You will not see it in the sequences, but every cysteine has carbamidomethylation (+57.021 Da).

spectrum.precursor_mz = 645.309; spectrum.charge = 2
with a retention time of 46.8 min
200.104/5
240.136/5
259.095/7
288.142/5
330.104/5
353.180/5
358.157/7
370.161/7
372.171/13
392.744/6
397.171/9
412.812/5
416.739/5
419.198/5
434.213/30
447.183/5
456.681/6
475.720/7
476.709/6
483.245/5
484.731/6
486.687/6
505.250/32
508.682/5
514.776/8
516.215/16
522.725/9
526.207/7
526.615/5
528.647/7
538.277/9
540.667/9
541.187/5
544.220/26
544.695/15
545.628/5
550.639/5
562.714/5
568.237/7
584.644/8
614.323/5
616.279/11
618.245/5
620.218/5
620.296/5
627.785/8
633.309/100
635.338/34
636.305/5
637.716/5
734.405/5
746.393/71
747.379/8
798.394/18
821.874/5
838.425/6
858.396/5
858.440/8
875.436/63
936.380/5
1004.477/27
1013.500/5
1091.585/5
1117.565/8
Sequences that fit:
1. GDLEELQAQMR (near certain)
PTMs: none; Chemical formula: C52H88N16O20S; Calculated monoisotopic mass: 1288.6082 Da; Matched intensity: 54%; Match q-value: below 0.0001; Source protein: Outer mitochondrial membrane lipid metabolism regulator OPA3 (OPA3, G3MYY7)
What each peak is: 358.157 DLE internal, 372.171 LEE internal, 397.171 b4-18, 434.213 y3, 505.250 y4, 526.207 b5-18, 544.220 b5, 616.279 y5-17, 633.309 y5, 636.305 prec-18(2+), 746.393 y6, 858.396 y7-17, 875.436 y7, 1004.477 y8, 1117.565 y9

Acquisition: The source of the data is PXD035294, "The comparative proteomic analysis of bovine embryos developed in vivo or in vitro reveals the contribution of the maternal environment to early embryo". Species of origin: Bos taurus. The study compares the proteome of bovine embryos developed in vivo (recovered from superovulated, inseminated donors) with embryos produced in vitro, to assess the maternal contribution to early development. Pools of 4 grade-1 embryos at five stages (4-6 cell, 8-12 cell, morula, compact morula, blastocyst) were analysed by label-free quantitative nanoLC-MS/MS, with 3-4 pools per origin and stage. Digestion of the proteins employed trypsin. The data come from timsTOF.